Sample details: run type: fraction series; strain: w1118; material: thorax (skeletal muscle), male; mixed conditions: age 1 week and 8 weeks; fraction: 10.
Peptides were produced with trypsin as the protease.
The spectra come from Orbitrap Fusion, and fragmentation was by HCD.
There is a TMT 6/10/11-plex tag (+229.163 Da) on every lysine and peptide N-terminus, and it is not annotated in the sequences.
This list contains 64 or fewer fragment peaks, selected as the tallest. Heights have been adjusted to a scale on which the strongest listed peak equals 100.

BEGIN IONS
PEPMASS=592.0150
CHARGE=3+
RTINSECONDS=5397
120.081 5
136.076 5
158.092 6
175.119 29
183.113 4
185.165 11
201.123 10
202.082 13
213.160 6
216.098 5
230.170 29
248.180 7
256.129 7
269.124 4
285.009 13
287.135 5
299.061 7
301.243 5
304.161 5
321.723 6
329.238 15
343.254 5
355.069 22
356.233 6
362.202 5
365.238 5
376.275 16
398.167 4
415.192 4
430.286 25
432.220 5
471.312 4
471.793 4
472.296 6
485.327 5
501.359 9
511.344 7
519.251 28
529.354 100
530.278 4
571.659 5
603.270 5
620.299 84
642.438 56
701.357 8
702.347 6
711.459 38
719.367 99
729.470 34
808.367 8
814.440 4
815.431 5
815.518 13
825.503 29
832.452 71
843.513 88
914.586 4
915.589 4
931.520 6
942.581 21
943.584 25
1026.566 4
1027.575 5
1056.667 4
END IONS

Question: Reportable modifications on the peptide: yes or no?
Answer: Negative.

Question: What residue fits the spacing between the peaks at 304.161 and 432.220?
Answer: Difference 128.059, in line with glutamine (Q) (residue mass 128.059).

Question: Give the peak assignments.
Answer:
158.092	y1-NH3
175.119	y1
183.113	internal-TV-H2O
185.165	internal-VI-CO
201.123	internal-TV
202.082	internal-SN
213.160	internal-VI
216.098	internal-SQ
230.170	intact tag
287.135	y2-NH3
301.243	a1
304.161	y2
329.238	b1
415.192	y3-NH3
430.286	b2
432.220	y3
501.359	a3
511.344	b3-H2O
519.251	y4
529.354	b3
603.270	y5-NH3
620.299	y5
642.438	b4
701.357	y6-H2O
702.347	y6-NH3
711.459	b5-H2O
719.367	y6
729.470	b5
814.440	y7-H2O
815.431	y7-NH3
815.518	a6
825.503	b6-H2O
832.452	y7
843.513	b6
914.586	a7
915.589	a7 M+1
931.520	y8
942.581	b7
943.584	b7 M+1

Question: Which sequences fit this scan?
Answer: VTVISNVLVTSQER (high, 99%)

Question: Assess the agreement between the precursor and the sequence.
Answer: The m/z should be 592.0139 in theory, so the error is +1.8 ppm.